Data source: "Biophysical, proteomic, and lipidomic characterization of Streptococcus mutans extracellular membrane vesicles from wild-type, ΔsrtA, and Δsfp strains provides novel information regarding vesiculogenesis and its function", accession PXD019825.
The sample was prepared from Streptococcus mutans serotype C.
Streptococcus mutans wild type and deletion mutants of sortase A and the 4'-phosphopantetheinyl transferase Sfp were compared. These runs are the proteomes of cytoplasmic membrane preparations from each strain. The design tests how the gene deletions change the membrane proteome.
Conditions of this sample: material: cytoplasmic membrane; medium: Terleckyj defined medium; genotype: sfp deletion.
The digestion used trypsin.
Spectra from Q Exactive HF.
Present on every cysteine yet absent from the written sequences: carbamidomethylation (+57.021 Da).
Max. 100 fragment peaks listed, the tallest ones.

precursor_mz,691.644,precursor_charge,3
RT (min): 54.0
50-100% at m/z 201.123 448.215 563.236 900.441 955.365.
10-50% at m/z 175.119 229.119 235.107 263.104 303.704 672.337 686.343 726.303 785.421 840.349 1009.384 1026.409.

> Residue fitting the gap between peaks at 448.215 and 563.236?
With a residue mass of 115.027, aspartate (D) matches the gap of 115.021.

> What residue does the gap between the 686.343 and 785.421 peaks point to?
Delta = 99.078; match: valine (V) (residue mass 99.068).

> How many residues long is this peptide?
The peptide is 18 residues long.

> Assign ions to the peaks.
175.119 -> y1, 201.123 -> a2, 229.119 -> b2, 235.107 -> internal DF-CO, 263.104 -> internal DF, 448.215 -> y4, 563.236 -> y5, 686.343 -> b6, 726.303 -> y6, 785.421 -> b7, 840.349 -> y7, 900.441 -> b8, 955.365 -> y8, 1009.384 -> y9-NH3, 1026.409 -> y9

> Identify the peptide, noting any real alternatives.
DINKNTVDFADNYDGSER - almost certain, 99%

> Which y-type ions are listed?
y1, y4, y5, y6, y7, y8 and y9.

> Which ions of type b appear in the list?
b2, b6, b7 and b8.

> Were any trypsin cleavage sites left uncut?
Yes; the enzyme missed 1, after K4.

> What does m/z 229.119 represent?
mz=229.119; ion=b2; description=the first 2 residues (DI), charge 1+